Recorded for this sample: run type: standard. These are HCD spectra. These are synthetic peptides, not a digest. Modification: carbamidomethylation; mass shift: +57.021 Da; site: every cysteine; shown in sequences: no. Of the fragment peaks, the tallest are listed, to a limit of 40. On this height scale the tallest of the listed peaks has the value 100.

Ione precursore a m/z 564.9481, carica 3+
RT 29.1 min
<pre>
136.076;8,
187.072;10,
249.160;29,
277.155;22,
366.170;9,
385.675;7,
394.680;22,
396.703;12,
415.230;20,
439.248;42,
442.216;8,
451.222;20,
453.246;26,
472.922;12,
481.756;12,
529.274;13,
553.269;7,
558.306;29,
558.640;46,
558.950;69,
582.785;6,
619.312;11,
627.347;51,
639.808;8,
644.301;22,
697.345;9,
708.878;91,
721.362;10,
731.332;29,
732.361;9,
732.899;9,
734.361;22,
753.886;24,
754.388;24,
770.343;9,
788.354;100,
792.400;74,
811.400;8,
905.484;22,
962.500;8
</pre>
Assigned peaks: 415.230 (y4), 529.274 (y5 +N), 644.301 (y6 +D), 731.332 (y7 +S), 366.170 (y7++), 788.354 (y8 +G), 394.680 (y8++), 451.222 (y9++ +L), 697.345 (y14++), 753.886 (y15++ +L), 811.400 (y16++ +D), 187.072 (b2 +AD), 721.362 (b7), 792.400 (b8 +A), 396.703 (b8++), 905.484 (b9 +L), 453.246 (b9++), 962.500 (b10 +G), 481.756 (b10++), 582.785 (b12++ +SD), 639.808 (b13++ +N), 770.343 (y8-H2O), 385.675 (y8-H2O++), 442.216 (y9-H2O++), 558.950 (precursor-H2O+++), 754.388 (y15++ isotope)
Top candidate: ADLNHLGALGSDNPGNK
Estimated confidence: 99%
Molecular formula: C70H113N23O26
Theoretical neutral mass: 1691.8227 Da
Precursor error: -0.1 ppm
Bonds covered: 10 of 16
Order not shown by the fragments: N4-G7, P14-K17